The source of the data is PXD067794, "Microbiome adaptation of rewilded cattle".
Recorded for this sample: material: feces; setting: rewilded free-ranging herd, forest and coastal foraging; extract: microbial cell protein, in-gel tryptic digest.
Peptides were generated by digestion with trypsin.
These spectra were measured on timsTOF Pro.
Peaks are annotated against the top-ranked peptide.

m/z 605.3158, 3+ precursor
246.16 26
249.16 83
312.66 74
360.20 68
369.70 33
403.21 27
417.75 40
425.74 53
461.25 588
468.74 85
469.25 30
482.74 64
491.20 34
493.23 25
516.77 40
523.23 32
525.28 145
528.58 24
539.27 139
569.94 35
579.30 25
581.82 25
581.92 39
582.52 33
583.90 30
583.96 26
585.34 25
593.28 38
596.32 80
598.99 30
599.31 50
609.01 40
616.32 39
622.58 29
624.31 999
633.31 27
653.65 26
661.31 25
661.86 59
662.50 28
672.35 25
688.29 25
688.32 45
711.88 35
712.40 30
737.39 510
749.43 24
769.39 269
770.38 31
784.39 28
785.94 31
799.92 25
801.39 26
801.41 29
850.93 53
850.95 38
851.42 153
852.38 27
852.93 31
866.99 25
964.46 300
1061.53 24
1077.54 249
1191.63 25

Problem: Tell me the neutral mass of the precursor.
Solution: It is 1812.926 Da, since (m/z − 1.00728) × 3 gives that value.

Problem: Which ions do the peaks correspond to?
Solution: 246.16 is y2 +AR, 360.20 is y3 +N, 461.25 is y4 +T, 624.31 is y5 +Y, 312.66 is y5^2, 737.39 is y6 +L, 425.74 is y7^2 +L, 711.88 is y12^2, 769.39 is y13^2 +N(deam), 850.93 is y14^2 +Y, 493.23 is b4, 964.46 is b8, 482.74 is b8^2, 1077.54 is b9 +L, 539.27 is b9^2, 249.16 is a2, 599.31 is p-H2O^3

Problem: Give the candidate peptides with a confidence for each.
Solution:
* LYN(deam)TKDDLLLYTNAR (98%)

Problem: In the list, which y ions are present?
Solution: y2, y3, y4, y5, y6, y7, y12, y13 and y14.